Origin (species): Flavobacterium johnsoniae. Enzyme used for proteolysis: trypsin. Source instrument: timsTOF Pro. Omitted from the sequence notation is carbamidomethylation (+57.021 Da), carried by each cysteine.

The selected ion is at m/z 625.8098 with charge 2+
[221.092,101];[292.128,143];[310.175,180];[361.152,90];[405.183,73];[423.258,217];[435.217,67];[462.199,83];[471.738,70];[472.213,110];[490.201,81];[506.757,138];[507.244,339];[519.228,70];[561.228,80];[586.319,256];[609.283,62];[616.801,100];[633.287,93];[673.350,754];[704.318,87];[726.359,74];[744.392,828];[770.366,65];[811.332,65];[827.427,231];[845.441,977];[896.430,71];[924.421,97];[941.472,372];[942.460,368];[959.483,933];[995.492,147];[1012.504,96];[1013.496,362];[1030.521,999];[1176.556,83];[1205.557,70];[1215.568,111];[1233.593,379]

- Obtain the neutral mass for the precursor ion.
  It comes to 1249.605 Da, via (m/z − 1.00728) × 2.

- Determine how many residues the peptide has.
  Residues: 11.

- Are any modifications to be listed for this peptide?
  Negative.

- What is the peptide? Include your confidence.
  GYANTASYLYK
Conf.: 0.99
Other possibilities: none

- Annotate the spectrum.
  b2 (221.092) | b3 (292.128) | y2 (310.175) | y3 (423.258) | y8-17^2 (471.738) | y9-18^2 (506.757) | y9-17^2 (507.244) | b6-17 (561.228) | y4 (586.319) | p-18^2 (616.801) | y5 (673.350) | y6 (744.392) | b8-17 (811.332) | y7-18 (827.427) | y7 (845.441) | b9-17 (924.421) | y8-18 (941.472) | y8-17 (942.460) | y8 (959.483) | y9-18 (1012.504) | y9-17 (1013.496) | y9 (1030.521) | y10-17 (1176.556)

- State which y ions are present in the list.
  y2, y3, y4, y5, y6, y7, y8 and y9.